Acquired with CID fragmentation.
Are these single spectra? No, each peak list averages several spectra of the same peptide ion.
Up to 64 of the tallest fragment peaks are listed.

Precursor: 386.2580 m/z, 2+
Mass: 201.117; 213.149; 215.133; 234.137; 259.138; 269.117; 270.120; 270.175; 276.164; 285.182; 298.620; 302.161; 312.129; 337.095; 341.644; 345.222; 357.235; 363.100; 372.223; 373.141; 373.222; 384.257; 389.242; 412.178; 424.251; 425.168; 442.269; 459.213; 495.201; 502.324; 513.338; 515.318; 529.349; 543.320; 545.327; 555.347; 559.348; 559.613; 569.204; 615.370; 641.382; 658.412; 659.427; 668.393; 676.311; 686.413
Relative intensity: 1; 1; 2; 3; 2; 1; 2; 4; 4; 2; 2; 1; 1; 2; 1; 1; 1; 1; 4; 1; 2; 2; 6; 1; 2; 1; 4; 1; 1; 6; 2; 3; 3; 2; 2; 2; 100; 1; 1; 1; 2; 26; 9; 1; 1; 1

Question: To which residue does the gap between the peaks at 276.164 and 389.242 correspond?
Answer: Gap of 113.078 observed, consistent with residue mass 113.084 for leucine or isoleucine (L/I).

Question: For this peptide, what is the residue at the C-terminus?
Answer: The residue is arginine (R).

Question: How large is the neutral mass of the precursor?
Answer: Neutral mass: 770.501 Da; formula: (m/z − 1.00728) × 2.

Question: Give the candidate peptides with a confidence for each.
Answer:
* LVGIITR [99%]

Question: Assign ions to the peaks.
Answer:
internal IT: 215.133
y2-NH3: 259.138
b3: 270.175
y2: 276.164
y3-NH3: 372.223
y3-NH3 isotope: 373.222
y3: 389.242
y4: 502.324
y5: 559.348
y6-NH3: 641.382
y6: 658.412
y6 isotope: 659.427

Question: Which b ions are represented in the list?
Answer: b3.

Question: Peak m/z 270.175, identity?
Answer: m/z 270.175 corresponds to b3, i.e. the first 3 residues (LVG), charge 1+.

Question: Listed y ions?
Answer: y2, y3, y4, y5 and y6.